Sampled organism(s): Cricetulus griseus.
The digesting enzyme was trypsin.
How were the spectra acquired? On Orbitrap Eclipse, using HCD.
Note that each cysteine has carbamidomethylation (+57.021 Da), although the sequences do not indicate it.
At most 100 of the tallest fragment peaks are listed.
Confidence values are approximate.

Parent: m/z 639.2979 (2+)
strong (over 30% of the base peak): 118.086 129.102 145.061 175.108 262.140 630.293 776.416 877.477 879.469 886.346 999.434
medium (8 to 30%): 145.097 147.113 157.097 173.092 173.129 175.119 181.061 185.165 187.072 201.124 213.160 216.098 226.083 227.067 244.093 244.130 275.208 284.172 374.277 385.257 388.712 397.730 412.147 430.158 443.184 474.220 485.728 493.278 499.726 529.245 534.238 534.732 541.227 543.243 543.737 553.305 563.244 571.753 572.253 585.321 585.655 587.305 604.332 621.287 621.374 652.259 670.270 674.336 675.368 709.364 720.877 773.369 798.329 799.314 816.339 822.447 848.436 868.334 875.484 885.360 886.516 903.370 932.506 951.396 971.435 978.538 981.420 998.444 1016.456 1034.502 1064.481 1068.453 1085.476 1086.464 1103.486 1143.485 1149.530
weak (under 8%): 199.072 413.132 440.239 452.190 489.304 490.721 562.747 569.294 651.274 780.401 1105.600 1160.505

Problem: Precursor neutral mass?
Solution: Take the m/z, subtract 1.00728, multiply what remains by 2, and you get 1276.581 Da.

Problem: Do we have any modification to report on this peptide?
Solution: No.

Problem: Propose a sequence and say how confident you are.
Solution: QDGEKEESLSGV, 99%

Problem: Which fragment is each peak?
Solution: 118.086: y1; 175.108: y2; 262.140: y3; 848.436: y8; 1034.502: y10; 1149.530: y11; 244.093: b2; 430.158: b4; 816.339: b7; 903.370: b8; 452.190: b8^2; 1016.456: b9; 1103.486: b10; 1160.505: b11; 157.097: y2-H2O; 244.130: y3-H2O; 226.083: b2-H2O; 227.067: b2-NH3; 412.147: b4-H2O; 413.132: b4-NH3; 541.227: b5-NH3; 670.270: b6-NH3; 798.329: b7-H2O; 799.314: b7-NH3; 885.360: b8-H2O; 886.346: b8-NH3; 443.184: b8-H2O^2; 998.444: b9-H2O; 999.434: b9-NH3; 499.726: b9-H2O^2; 1085.476: b10-H2O; 1086.464: b10-NH3; 543.243: b10-H2O^2; 543.737: b10-NH3^2; 1143.485: b11-NH3; 571.753: b11-H2O^2; 216.098: a2; 630.293: parent-H2O^2; 145.061: internal SG; 173.129: internal SL-CO; 187.072: internal GE; 201.124: internal SL; 474.220: internal KEES; 572.253: b11-H2O^2+i

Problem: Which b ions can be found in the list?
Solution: b2, b4, b7, b8, b9, b10 and b11.

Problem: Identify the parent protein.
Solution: High-mobility group nucleosome binding domain 5 (Hmgn5, G3I1P6), residues 286 to 297.

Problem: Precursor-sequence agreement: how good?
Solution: The calculated m/z comes out at 639.2964, for an error of +2.3 ppm.